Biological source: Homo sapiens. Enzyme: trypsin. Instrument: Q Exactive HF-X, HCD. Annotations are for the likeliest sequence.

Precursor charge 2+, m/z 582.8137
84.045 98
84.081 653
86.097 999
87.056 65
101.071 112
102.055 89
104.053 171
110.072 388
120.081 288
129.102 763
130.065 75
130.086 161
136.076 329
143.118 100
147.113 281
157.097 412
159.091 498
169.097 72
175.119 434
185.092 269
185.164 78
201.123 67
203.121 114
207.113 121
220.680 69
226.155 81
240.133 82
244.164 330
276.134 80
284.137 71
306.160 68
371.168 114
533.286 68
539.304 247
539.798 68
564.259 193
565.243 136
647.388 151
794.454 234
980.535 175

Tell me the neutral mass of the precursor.
It comes to 1163.613 Da, via (m/z − 1.00728) × 2.

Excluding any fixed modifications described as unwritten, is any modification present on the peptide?
Negative.

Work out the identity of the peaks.
147.113 (y1 +K); 244.164 (y2 +P); 647.388 (y5 +FQK); 794.454 (y6 +F); 980.535 (y7 +W); 539.304 (y8++ +P); 185.092 (b2 +SP); 371.168 (b3 +W); 129.102 (y1-H2O); 130.086 (y1-NH3); 226.155 (y2-H2O); 157.097 (a2); 84.045 (immonium Q-NH3); 84.081 (immonium K-NH3); 101.071 (immonium Q); 120.081 (immonium F); 159.091 (immonium W)

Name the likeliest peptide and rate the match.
{"SPWFFQKPK": "secure, 99%"}

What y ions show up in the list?
y1, y2, y5, y6, y7 and y8.

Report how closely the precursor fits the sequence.
Expected m/z 582.8137; deviation +0.1 ppm.